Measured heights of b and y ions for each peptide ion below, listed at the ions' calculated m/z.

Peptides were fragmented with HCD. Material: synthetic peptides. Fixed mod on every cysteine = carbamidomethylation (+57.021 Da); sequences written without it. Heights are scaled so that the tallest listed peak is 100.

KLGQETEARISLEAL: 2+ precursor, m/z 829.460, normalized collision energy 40
132.102;62 y1
203.139;34 y2
242.186;40 b2
299.208;21 b3
507.272;14 b9++
556.309;8 b5
786.399;13 b7
801.483;17 y7
857.436;17 b8
872.520;100 y8
1001.563;32 y9
1102.610;64 y10
1213.654;17 b11
1231.653;52 y11
1416.733;77 y13
1529.817;21 y14

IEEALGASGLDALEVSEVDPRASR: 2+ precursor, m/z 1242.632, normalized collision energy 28
175.119;1 y1
333.188;1 y3
372.177;1 b3
443.214;1 b4
556.298;1 b5
586.342;100 y5
613.319;1 b6
684.356;2 b7
714.876;4 y13++
771.388;2 b8
800.437;1 y7
857.442;1 y16++
941.494;1 b10
1016.512;1 y9
1056.521;4 b11
1057.048;2 y21++
1115.580;3 y10
1121.569;3 y22++
1127.558;3 b12
1240.642;2 b13
1369.685;2 b14
1428.744;5 y13
1468.753;3 b15
1783.896;1 b18
1898.923;9 b19

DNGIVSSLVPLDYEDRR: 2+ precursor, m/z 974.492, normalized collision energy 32
175.119;44 y1
287.099;53 b3
331.220;52 y2
400.183;38 b4
446.247;12 y3
499.251;9 b5
532.262;19 y8++
581.796;9 y9++
738.353;45 y5
859.957;9 y15++
885.468;14 b9
916.979;100 y16++
1063.517;32 y8
1548.802;8 y13

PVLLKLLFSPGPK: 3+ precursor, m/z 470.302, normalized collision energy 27
147.113;4 y1
197.128;47 b2
244.166;6 y2
310.213;30 b3
332.741;23 b6++
389.283;16 b7++
398.240;27 y4
423.297;16 b4
485.272;32 y5
493.805;29 y9++
550.347;21 y10++
551.392;14 b5
606.889;100 y11++
632.340;94 y6
656.424;61 y12++
664.476;7 b6
745.424;57 y7
858.508;34 y8
986.603;11 y9

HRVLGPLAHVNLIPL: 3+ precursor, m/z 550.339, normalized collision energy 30
132.102;6 y1
229.155;100 y2
294.167;1 b2
342.239;1 y3
387.243;1 b7++
393.236;1 b3
422.761;1 b8++
491.291;17 b9++
506.320;1 b4
540.825;15 b10++
563.341;1 b5
597.846;62 b11++
654.388;72 b12++
710.930;23 b13++
773.478;1 b7
844.515;6 b8
981.574;1 b9

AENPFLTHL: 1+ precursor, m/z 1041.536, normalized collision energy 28
269.161;85 y2
315.130;19 b3
370.208;91 y3
412.183;14 b4
483.293;40 y4
559.251;22 b5
672.335;37 b6
727.414;100 y6
773.383;56 b7
841.457;38 y7
910.442;53 b8

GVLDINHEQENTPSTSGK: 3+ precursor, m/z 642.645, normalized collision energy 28
147.113;7 y1
157.097;35 b2
204.134;5 y2
270.181;9 b3
288.653;12 y6++
291.166;6 y3
339.177;3 y7++
385.208;7 b4
392.214;3 y4
479.246;4 y5
498.292;2 b5
503.751;2 b9++
576.299;58 y6
625.294;12 b11++
657.800;7 y12++
675.818;8 b12++
677.346;12 y7
714.821;17 y13++
771.363;21 y14++
791.389;11 y8
828.877;73 y15++
885.419;100 y16++
920.432;9 y9
1177.533;4 y11

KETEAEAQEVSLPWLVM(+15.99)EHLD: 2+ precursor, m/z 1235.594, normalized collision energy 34
384.188;81 y3
513.230;29 y4
559.272;32 b5
660.266;59 y5
688.315;57 b6
759.334;100 y6
759.352;100 b7
872.418;30 y7
887.411;36 b8
1016.453;57 b9
1115.521;45 b10
1155.550;97 y9
1315.638;33 b12
1355.666;21 y11
1454.735;20 y12

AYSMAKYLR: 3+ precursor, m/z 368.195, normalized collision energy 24
175.119;9 y1
235.108;6 b2
288.203;4 y2
322.140;2 b3
325.703;14 y5++
391.223;18 y6++
434.739;100 y7++
451.266;25 y3
516.271;45 y8++
579.361;19 y4
650.398;45 y5
781.439;7 y6
868.471;3 y7

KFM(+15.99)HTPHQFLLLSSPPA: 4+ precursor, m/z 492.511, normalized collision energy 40
187.108;96 y2
212.107;1 b3++
276.171;3 b2
284.160;92 y3
341.832;3 b8+++
371.193;4 y4
390.855;8 b9+++
423.206;2 b3
448.216;21 b7++
458.225;2 y5
466.245;2 b11+++
512.245;75 b8++
560.265;4 b4
571.309;1 y6
585.779;100 b9++
642.321;89 b10++
661.313;8 b5
684.393;2 y7
698.863;30 b11++
895.424;9 b7

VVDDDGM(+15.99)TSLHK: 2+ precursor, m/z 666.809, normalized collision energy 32
147.113;12 y1
199.144;57 b2
284.172;23 y2
314.171;12 b3
395.200;2 y7++
397.256;7 y3
429.198;3 b4
452.713;5 y8++
484.288;11 y4
510.227;7 y9++
544.225;3 b5
567.740;28 y10++
617.274;22 y11++
732.371;5 y6
789.392;24 y7
904.419;20 y8
1019.446;22 y9
1134.473;100 y10
1186.505;1 b11
1233.542;9 y11

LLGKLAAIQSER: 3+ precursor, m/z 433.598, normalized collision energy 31
175.119;50 y1
227.175;18 b2
304.162;7 y2
391.194;76 y3
412.292;16 b4
508.298;9 y9++
519.252;100 y4
525.376;3 b5
536.809;28 y10++
593.351;17 y11++
596.413;9 b6
632.336;28 y5
667.450;48 b7
703.373;42 y6
774.410;64 y7
780.534;8 b8
887.495;45 y8